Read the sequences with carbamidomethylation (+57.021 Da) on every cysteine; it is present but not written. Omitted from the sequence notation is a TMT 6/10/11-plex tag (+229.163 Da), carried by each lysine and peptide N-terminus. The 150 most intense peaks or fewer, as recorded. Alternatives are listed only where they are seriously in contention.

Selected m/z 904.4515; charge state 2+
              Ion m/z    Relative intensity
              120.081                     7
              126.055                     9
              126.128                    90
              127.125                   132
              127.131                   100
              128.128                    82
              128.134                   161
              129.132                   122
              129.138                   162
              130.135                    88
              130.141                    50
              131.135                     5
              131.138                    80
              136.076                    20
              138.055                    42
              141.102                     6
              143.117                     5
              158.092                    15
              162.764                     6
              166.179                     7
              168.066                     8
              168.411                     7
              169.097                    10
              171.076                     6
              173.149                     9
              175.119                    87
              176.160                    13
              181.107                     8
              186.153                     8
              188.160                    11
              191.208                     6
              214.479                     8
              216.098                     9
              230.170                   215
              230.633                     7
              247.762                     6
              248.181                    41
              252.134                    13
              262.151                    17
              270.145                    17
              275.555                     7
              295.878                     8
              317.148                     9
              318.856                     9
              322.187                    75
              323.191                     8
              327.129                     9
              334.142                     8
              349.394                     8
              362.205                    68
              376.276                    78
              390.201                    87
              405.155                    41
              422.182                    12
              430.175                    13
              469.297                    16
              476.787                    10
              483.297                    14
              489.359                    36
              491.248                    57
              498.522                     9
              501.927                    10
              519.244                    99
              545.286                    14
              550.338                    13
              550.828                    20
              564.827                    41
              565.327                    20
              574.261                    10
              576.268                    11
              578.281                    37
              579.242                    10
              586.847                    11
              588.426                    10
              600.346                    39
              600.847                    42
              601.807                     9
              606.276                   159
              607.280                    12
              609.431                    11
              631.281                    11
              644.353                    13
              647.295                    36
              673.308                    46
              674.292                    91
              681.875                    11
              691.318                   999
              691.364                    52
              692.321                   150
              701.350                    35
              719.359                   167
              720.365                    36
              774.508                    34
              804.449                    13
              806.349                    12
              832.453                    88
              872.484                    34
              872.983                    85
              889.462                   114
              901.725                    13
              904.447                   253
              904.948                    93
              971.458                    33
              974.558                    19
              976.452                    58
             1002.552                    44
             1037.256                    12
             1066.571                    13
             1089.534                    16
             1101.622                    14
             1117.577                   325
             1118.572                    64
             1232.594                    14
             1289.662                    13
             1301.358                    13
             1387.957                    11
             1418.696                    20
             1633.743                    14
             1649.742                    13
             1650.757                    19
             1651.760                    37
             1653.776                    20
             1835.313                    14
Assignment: CESLLGLDPATCSR
How sure: 0.99
Formula: C71[13C]4H127N20[15N]O26S2; Theoretical neutral mass: 1806.8807 Da; Precursor error: +4.3 ppm; Intensity explained: 77%; Protein's organism: Homo sapiens
Annotated peaks: tag reporter (126.128), tag reporter (127.125), tag reporter (127.131), tag reporter (128.128), tag reporter (128.134), tag reporter (129.132), tag reporter (129.138), tag reporter (130.135), tag reporter (130.141), tag reporter (131.135), tag reporter (131.138), int. PA-CO (141.102), y_1-NH3 (158.092), int. PA (169.097), y_1 (175.119), whole tag (230.170), int. PAT-H2O (252.134), y_2 (262.151), int. PAT (270.145), a_1 (362.205), b_1 (390.201), y_3-NH3 (405.155), y_3 (422.182), int. PATC (430.175), a_2 (491.248), b_2 (519.244), a_3 (578.281), b_3 (606.276), b_3 iso1 (607.280), y_6-H2O (673.308), y_6-NH3 (674.292), y_6 (691.318), a_4 (691.364), y_6 iso1 (692.321), b_4-H2O (701.350), b_4 (719.359), b_4 iso1 (720.365), y_7 (806.349), b_6 (889.462), precursor 2+ (904.447), precursor 2+ iso1 (904.948), a_7 (974.558), y_9 (976.452), b_7 (1002.552), y_10 (1089.534), b_8 (1117.577), b_8 iso1 (1118.572), y_12 (1289.662), y_13 (1418.696)

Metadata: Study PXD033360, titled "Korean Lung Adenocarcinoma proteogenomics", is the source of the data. The material is from Homo sapiens. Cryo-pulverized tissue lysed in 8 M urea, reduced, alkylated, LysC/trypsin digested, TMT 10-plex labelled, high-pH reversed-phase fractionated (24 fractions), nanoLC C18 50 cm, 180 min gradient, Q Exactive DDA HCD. Sample details: material: lung tissue; clinical group: never-smoker lung adenocarcinoma without EGFR or ALK alteration; extract: tryptic peptides, high-pH reversed-phase fraction, global proteome; fraction: 12. The proteins were cleaved with trypsin. Setup: Q Exactive, HCD.